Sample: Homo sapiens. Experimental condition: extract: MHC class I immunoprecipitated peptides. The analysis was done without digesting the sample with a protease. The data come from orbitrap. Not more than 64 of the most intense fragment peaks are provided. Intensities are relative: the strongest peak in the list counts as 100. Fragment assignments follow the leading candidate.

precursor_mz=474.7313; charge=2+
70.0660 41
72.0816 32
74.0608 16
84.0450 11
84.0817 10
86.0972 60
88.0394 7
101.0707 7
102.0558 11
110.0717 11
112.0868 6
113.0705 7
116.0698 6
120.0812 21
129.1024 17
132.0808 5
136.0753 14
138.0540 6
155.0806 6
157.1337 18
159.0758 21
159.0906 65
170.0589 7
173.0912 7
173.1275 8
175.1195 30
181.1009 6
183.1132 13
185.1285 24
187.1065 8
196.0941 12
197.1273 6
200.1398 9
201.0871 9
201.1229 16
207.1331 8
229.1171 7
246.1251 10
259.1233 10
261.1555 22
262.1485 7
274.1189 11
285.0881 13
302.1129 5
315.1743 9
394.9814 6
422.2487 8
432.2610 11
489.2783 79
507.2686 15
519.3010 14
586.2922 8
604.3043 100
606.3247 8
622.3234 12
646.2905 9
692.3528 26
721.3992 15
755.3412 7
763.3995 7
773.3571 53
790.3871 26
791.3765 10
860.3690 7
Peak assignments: 175.1195 y1, 262.1485 y2, 432.2610 y4, 489.2783 y5, 604.3043 y6, 790.3871 y7, 159.0758 b2, 586.2922 y6-H2O, 773.3571 y7-NH3, 173.1275 int IS-CO, 183.1132 int IS-H2O, 201.1229 int IS, 246.1251 int SW-CO, 274.1189 int SW, 302.1129 int WD, 86.0972 immonium L/I, 88.0394 immonium D, 112.0868 immonium R-NH3, 159.0906 immonium W
Match: ASWDGGISR
ID confidence: 99%
Matched intensity: 50%
Bond coverage: 6 of 8
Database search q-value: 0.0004
Residues the ladder does not order: A1-S2, G6-I7